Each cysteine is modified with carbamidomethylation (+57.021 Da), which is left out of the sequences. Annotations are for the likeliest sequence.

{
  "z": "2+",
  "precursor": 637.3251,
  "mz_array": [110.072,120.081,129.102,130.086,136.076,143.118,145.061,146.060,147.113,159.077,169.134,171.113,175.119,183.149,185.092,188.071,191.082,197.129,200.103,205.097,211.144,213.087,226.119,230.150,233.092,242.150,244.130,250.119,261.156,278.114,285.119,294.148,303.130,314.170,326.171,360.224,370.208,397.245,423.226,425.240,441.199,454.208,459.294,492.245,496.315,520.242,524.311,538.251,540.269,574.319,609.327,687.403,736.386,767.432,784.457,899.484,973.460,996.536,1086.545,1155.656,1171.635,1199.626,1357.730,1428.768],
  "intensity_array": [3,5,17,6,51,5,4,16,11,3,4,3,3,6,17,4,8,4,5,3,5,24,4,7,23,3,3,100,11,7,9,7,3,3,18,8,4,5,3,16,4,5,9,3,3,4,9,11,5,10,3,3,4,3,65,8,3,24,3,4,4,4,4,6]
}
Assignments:
y1-18	129.10
y1-17	130.09
Y immonium	136.08
y1	147.11
PL-28 internal	183.15
PD-28 internal	185.09
PL internal	211.14
PD internal	213.09
y2-17	244.13
a2	250.12
y2	261.16
b2	278.11
DVV internal	314.17
DPL internal	326.17
y3	360.22
PDPL internal	423.23
PLDV internal	425.24
DPLD internal	441.20
y4	459.29
PLDVV internal	524.31
PDPLD internal	538.25
y5	574.32
y6	687.40
y7-17	767.43
y7	784.46
y8	899.48
y9	996.54
Call: NYPDPLDVVNK, probability 99%
PTMs: none; Monoisotopic mass: 1272.6350 Da; Error: +0.5 ppm; Share of listed intensity explained: 70%; From protein: Isoleucine--tRNA ligase, cytoplasmic (LOC118274277, A0A2H1W1Y2); Species: Spodoptera frugiperda; Precursor neutral mass: 1272.636 Da

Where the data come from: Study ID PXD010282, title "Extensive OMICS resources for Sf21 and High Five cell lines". The study's record names Spodoptera frugiperda and Trichoplusia ni. Experimental condition: strain: Sf21; material: cells; extract: tryptic peptides, high pH reversed-phase prefractionated; method: MaxQuant Andromeda peak list, HCD FTMS. Protein digestion was performed with trypsin. Note that fragments of known charge are reported as if singly charged.